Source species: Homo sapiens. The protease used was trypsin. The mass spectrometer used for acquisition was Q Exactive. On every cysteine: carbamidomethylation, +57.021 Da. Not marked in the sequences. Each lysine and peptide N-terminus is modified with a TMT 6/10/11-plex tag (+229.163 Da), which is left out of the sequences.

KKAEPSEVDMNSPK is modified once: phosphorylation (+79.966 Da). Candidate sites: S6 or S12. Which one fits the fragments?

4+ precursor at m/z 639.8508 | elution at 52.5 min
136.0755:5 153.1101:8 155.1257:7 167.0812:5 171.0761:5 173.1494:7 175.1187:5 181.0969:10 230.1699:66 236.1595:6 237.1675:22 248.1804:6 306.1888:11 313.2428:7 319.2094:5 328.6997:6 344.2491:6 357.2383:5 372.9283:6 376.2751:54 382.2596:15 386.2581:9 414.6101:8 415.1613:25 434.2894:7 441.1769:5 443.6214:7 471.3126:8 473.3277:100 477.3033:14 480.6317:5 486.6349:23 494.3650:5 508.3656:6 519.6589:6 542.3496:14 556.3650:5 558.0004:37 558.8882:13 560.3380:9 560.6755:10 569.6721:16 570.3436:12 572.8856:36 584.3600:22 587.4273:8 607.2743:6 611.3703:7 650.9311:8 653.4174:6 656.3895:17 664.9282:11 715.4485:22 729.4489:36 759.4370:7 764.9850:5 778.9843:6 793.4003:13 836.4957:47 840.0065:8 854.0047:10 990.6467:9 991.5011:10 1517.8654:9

Modification at S12 explains b9+++ at 558.0004, b7++ at 729.4489 and b9++ at 836.4957; modification at S6 does not. It is on S12, making the peptide KKAEPSEVDMNS(+79.97)PK.

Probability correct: 0.99
Assignments: tag ion (230.1699); y2++ (237.1675); y4-H3PO4++ (328.6997); y1 (376.2751); b4+++ (382.2596); b5+++ (414.6101); b6+++ (443.6214); y2 (473.3277); b7+++ (486.6349); b3++ (508.3656); b8+++ (519.6589); y3-H3PO4 (542.3496); b9+++ (558.0004); b4++ (572.8856); b1 (587.4273); y4-H3PO4 (656.3895); b6++ (664.9282); b7++ (729.4489); b8++ (778.9843); b9++ (836.4957)